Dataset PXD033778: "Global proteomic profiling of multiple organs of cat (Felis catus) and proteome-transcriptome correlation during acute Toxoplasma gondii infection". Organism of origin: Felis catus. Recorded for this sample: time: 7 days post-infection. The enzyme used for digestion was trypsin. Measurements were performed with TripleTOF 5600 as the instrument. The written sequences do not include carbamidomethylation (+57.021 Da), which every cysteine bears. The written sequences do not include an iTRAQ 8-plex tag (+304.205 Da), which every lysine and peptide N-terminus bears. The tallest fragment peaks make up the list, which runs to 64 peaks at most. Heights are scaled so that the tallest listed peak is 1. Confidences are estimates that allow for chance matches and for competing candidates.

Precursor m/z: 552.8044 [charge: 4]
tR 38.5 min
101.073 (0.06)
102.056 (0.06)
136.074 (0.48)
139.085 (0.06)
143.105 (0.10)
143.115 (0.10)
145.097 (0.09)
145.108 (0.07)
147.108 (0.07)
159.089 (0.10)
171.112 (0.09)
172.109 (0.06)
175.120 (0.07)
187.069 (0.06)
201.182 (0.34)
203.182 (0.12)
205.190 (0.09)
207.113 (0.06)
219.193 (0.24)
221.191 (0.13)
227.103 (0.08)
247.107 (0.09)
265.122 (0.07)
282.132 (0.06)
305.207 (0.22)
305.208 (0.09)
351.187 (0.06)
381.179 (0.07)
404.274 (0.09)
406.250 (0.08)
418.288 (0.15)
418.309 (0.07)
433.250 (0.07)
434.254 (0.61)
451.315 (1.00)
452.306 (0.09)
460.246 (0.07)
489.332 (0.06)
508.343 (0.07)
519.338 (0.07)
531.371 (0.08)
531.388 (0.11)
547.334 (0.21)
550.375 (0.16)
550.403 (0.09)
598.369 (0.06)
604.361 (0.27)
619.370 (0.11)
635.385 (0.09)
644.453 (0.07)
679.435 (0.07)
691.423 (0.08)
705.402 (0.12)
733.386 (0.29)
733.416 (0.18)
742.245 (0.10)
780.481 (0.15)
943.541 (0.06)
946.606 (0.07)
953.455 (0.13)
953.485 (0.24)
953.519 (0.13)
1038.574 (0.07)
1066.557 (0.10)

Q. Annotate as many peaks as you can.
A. 451.32 is y1 +K | 679.44 is y3 +EV | 780.48 is y4 +T | 943.54 is y5 +Y | 434.25 is b1 +E | 547.33 is b2 +L | 604.36 is b3 +G | 733.42 is b4 +E | 953.49 is b6 +YG | 1066.56 is b7 +L | 619.37 is y8-18(2+) | 519.34 is a2 | 1038.57 is a7 | 171.11 is int LG | 102.06 is imm E | 136.07 is imm Y

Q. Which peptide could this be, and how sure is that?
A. ELGEYGLQAYTEVK 0.99

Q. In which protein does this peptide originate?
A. Aldehyde dehydrogenase domain-containing protein (ALDH2, A0ABI8ADG5), residues 493 to 506.

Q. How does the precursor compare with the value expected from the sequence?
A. The m/z should be 552.8057 in theory, so the error is -2.3 ppm.

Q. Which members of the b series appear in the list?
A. b1, b2, b3, b4, b6 and b7.